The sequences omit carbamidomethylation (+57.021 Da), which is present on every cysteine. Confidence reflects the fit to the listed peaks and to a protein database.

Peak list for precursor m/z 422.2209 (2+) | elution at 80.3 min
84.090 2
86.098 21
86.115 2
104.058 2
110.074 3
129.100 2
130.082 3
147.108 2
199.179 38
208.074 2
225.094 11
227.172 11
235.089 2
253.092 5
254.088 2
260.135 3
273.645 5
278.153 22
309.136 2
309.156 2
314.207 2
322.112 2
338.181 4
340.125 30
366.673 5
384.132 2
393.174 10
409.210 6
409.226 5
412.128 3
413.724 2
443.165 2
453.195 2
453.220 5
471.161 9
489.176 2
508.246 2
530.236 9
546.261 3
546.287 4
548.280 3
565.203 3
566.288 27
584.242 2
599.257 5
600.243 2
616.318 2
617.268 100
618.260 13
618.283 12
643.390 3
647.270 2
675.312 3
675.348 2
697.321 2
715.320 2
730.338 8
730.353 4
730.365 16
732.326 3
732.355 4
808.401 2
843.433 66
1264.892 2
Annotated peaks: 278.153 [y2]; 393.174 [y3]; 530.236 [y4]; 617.268 [y5]; 309.136 [y5++]; 730.353 [y6]; 227.172 [b2]; 314.207 [b3]; 566.288 [b5]; 697.321 [b6]; 129.100 [y1-H2O]; 599.257 [y5-H2O]; 600.243 [y5-NH3]; 548.280 [b5-H2O]; 199.179 [a2]; 843.433 [precursor]; 225.094 [SH internal]; 253.092 [HD internal]; 322.112 [SHD-H2O internal]; 338.181 [ISH internal]; 340.125 [SHD internal]; 384.132 [HDM internal]; 471.161 [SHDM internal]; 86.098 [immonium L/I]
Top hit: LISHDMK
Confidence: confident
Other contenders: none
Mods: none | Share of listed intensity explained: 73% | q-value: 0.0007 | Taxon: Helicobacter pylori | Order not fixed by the main ion series: none

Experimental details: Protein digestion was performed with trypsin.